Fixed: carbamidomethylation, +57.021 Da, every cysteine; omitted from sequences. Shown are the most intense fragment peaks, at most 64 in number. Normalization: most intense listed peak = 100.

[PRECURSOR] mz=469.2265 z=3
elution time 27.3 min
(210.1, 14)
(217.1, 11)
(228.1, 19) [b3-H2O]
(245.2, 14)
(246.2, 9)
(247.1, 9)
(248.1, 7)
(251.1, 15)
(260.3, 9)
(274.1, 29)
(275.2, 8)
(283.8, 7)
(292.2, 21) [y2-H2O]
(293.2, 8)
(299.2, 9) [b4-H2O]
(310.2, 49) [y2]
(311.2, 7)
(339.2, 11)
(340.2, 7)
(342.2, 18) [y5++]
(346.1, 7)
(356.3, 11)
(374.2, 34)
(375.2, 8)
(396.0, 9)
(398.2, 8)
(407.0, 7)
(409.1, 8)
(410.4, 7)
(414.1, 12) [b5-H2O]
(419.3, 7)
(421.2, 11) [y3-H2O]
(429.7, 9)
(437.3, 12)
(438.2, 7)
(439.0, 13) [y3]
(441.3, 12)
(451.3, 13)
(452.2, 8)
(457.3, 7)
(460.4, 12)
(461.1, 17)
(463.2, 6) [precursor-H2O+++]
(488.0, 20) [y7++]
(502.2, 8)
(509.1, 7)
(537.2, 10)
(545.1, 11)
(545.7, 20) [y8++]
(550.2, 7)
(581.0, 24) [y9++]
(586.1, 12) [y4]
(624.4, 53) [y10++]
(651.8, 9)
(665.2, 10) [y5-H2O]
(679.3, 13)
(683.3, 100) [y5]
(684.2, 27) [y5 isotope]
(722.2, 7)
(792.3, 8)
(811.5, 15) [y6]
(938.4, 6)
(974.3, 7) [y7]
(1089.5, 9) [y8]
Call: GTSADYKPFEYK
Estimated confidence: 99%
Modifications: none | Formula: C65H92N14O21 | Calculated monoisotopic mass: 1404.6561 Da | Mass error: +1.1 ppm | Intensity explained: 50% | Backbone bonds with an ion: 9 of 11 | Source protein: Arginine-binding extracellular protein ArtP (artP, P54535) | Organism: Bacillus subtilis | Observed mass: 1404.658 Da | Cleavage: one end was not made by the enzyme | Order not fixed by the main ion series: G1-T2, Y11-K12

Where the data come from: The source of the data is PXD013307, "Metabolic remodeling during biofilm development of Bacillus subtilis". Sample from Bacillus subtilis subsp. subtilis NCIB 3610 = ATCC 6051 = DSM 10. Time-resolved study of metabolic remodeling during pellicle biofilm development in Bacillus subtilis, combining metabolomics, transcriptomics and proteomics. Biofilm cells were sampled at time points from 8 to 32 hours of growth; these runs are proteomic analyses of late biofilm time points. The protein sample was treated with trypsin for digestion. Fragmentation by HCD. Expect fragment mass errors of up to 0.5 m/z.